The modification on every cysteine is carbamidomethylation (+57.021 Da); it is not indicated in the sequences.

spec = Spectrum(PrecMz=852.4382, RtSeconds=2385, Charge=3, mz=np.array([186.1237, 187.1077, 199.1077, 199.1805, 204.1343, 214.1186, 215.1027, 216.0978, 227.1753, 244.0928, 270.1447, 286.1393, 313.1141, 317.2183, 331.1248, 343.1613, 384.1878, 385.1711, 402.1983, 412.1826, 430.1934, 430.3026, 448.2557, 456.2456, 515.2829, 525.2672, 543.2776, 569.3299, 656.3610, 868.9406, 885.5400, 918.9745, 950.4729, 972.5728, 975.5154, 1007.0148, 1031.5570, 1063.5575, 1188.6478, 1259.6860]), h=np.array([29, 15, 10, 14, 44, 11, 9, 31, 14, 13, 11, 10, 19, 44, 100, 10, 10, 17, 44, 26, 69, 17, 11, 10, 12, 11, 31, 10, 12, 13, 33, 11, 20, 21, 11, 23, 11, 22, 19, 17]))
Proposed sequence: SGADVIIYSM[+15.9949]DKASESPTSGLIIGK
Confidence: near certain, 99%
Could also be: nothing close
PTMs: oxidation on M10 | Elemental formula: C110H183N27O40S | Backbone bonds with an ion: 13 of 24 | From protein: Aminotransferase class V (TEPIRE1_1470, F4LUX8) | Protein positions: 280-304 | Measured neutral mass: 2554.293 Da | Residues the ladder does not order: S1-A3, S9-K12, S14-E15, P17-L21, G24-K25
Fragment matches:
y2-H2O	186.1237
y2-NH3	187.1077
PT internal	199.1077
II-CO internal	199.1805
y2	204.1343
DV internal	215.1027
b3	216.0978
II internal	227.1753
GAD internal	244.0928
ADV internal	286.1393
b4-H2O	313.1141
y3	317.2183
b4	331.1248
GADV internal	343.1613
a5	402.1983
b5-H2O	412.1826
b5	430.1934
y4	430.3026
PTSGL internal	456.2456
a6	515.2829
b6-H2O	525.2672
b6	543.2776
PTSGLI internal	569.3299
b7	656.3610
y17^2	868.9406
y9	885.5400
y18^2	950.4729
y10	972.5728
y19^2	1007.0148
y20-CH4SO^2	1031.5570
y20^2	1063.5575
y12	1188.6478
y13	1259.6860

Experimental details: Sample conditions: organism: SEM1b microbial consortium (Ruminiclostridium thermocellum, Coprothermobacter proteolyticus, Methanothermobacter thermautotrophicus and others); material: cells from culture; medium: spruce cellulose medium; time: 23 h. The protein sample was treated with trypsin for digestion. The spectra come from Q Exactive, and fragmentation was by HCD.